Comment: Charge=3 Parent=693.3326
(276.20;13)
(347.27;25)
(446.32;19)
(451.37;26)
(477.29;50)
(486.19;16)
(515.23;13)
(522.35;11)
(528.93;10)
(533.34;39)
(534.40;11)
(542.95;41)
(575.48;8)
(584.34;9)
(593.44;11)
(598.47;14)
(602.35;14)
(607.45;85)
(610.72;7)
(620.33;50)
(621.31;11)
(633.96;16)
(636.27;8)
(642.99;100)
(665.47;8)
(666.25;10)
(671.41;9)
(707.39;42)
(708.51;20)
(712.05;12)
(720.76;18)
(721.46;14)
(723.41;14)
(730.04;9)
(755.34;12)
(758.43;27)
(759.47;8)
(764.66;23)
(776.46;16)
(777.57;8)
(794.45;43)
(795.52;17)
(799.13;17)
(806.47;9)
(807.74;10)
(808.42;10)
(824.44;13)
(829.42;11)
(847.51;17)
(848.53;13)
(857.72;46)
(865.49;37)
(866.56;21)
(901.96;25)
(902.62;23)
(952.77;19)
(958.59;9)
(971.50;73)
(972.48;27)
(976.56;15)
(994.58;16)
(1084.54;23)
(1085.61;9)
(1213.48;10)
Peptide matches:
1. [iTRAQ8plex]-SDSETM[Oxidation]IEASSSSVATR (confidence 0.99)
Modifications: an iTRAQ 8-plex tag on the N-terminus and oxidation on M6; Error: -1.4 ppm; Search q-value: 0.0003; Observed mass: 2076.976 Da; Stretches of unproven order: S1-E4
Peak annotations:
(276.20;13) (y2)
(347.27;25) (y3)
(446.32;19) (y4)
(451.37;26) (?)
(477.29;50) (?)
(486.19;16) (?)
(515.23;13) (?)
(522.35;11) (?)
(528.93;10) (?)
(533.34;39) (y5)
(534.40;11) (y5 13C)
(542.95;41) (b7 2+)
(575.48;8) (?)
(584.34;9) (?)
(593.44;11) (?)
(598.47;14) (b8-H2O 2+)
(602.35;14) (y6-H2O)
(607.45;85) (b8 2+)
(610.72;7) (?)
(620.33;50) (y6)
(621.31;11) (y6 13C)
(633.96;16) (b9-H2O 2+)
(636.27;8) (?)
(642.99;100) (b9 2+)
(665.47;8) (?)
(666.25;10) (?)
(671.41;9) (?)
(707.39;42) (y7)
(708.51;20) (y7 13C)
(712.05;12) (?)
(720.76;18) (?)
(721.46;14) (?)
(723.41;14) (b4)
(730.04;9) (b11 2+)
(755.34;12) (?)
(758.43;27) (?)
(759.47;8) (?)
(764.66;23) (?)
(776.46;16) (y8-H2O)
(777.57;8) (y8-H2O 13C)
(794.45;43) (y8)
(795.52;17) (y8 13C)
(799.13;17) (?)
(806.47;9) (b5-H2O)
(807.74;10) (?)
(808.42;10) (?)
(824.44;13) (b5)
(829.42;11) (?)
(847.51;17) (y9-H2O)
(848.53;13) (?)
(857.72;46) (b14-H2O 2+)
(865.49;37) (y9)
(866.56;21) (?)
(901.96;25) (b15 2+)
(902.62;23) (?)
(952.77;19) (b16 2+)
(958.59;9) (?)
(971.50;73) (b6)
(972.48;27) (b6 13C)
(976.56;15) (y10-H2O)
(994.58;16) (y10)
(1084.54;23) (b7)
(1085.61;9) (b7 13C)
(1213.48;10) (?)

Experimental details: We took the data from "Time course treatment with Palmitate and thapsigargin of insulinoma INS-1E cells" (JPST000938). organism=Rattus rattus. Recorded for this sample: material: INS-1E insulinoma cells; strain: INS-1E. Protease: trypsin. These are CID spectra acquired on LTQ Orbitrap Velos. Fragment m/z values are accurate only to about 0.5.